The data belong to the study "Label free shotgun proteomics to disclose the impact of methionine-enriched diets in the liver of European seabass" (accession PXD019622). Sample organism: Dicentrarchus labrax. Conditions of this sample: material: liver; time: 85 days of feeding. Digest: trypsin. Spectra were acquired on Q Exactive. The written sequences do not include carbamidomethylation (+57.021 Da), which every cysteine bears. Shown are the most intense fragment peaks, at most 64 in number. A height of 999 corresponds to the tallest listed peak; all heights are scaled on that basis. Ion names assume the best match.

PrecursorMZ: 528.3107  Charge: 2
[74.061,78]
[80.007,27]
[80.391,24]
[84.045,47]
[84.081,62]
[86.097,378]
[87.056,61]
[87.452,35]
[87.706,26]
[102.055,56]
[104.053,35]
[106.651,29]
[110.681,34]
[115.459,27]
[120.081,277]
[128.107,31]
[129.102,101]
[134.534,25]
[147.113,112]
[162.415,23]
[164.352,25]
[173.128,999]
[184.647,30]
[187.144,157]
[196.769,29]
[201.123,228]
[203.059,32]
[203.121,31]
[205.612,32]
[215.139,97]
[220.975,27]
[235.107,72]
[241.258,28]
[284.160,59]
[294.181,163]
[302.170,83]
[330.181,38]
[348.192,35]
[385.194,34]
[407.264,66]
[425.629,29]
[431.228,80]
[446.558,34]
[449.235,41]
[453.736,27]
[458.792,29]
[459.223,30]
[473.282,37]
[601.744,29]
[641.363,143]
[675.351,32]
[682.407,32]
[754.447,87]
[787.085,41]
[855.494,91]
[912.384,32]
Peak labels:
| m/z | ion |
|---|---|
| 147.113 | y(1) +K |
| 294.181 | y(2) +F |
| 407.264 | y(3) +L |
| 641.363 | y(5) +SF |
| 754.447 | y(6) +L |
| 855.494 | y(7) +T |
| 201.123 | b(2) +SL |
| 302.170 | b(3) +T |
| 129.102 | y(1)-H2O |
| 284.160 | b(3)-H2O |
| 173.128 | a(2) |
| 187.144 | int(LT-CO) |
| 215.139 | int(LT) |
| 235.107 | int(SF) |
| 330.181 | int(LSF-H2O) |
| 348.192 | int(LSF) |
| 74.061 | immonium T |
| 84.081 | immonium K-NH3 |
| 86.097 | immonium L/I |
| 120.081 | immonium F |
Putative peptide: SLTLSFLFK
Assignment confidence: 99%
Calculated monoisotopic mass: 1054.6063 Da | Measured neutral mass: 1054.607 Da